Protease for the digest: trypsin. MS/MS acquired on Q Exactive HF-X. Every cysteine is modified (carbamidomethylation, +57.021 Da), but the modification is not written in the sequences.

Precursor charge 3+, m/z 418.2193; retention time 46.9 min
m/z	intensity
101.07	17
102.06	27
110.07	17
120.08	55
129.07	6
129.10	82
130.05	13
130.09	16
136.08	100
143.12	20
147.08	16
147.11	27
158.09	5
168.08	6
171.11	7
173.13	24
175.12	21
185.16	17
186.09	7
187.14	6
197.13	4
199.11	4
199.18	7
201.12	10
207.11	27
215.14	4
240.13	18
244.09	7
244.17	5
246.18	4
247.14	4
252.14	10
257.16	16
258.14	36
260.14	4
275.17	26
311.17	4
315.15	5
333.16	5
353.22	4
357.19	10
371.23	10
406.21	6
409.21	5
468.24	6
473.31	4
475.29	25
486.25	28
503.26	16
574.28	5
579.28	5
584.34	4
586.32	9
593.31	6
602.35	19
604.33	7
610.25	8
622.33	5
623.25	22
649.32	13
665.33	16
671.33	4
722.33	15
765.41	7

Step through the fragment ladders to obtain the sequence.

The 3+ precursor ion, m/z 418.2193, has neutral mass 1251.636 Da.

y ions in order from the C-terminus, measured from water plus a proton (19.018):
y1 147.11: +128.09 = K
y2 275.17: +128.06 = Q
y4 475.29: +200.12 = maybe L/I + S, or T + V; order not shown
y5 604.33: +129.04 = E
Going from the last y ion to the whole peptide (MH+): 648.31 = an unresolved gap

b series, reading in from the N-terminus, initial value a proton (1.007):
b2 258.14: +257.13 = maybe A + W, or E + K, or R + T; order not shown
b3 371.23: +113.09 = L/I
b4 486.25: +115.02 = D
b5 649.32: +163.07 = Y

Together the steps give [257.13]LDYE[200.12]QK, with each open stretch written as its mass. L is written for L/I.

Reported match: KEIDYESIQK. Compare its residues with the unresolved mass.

257.13 = KE (calculated 257.138)
200.12 = SI (calculated 200.116)
Its calculated mass is 1251.635 Da, and the precursor gives 1251.636.

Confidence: firm, 99%
Ions assigned: [(147.11, "y1 +K"), (275.17, "y2 +Q"), (475.29, "y4 +SI"), (604.33, "y5 +E"), (258.14, "b2 +KE"), (371.23, "b3 +I"), (486.25, "b4 +D"), (649.32, "b5 +Y"), (129.10, "y1-H2O"), (130.09, "y1-NH3"), (257.16, "y2-H2O"), (586.32, "y5-H2O"), (240.13, "b2-H2O"), (353.22, "b3-H2O"), (468.24, "b4-H2O"), (101.07, "immonium Q"), (102.06, "immonium E"), (136.08, "immonium Y")]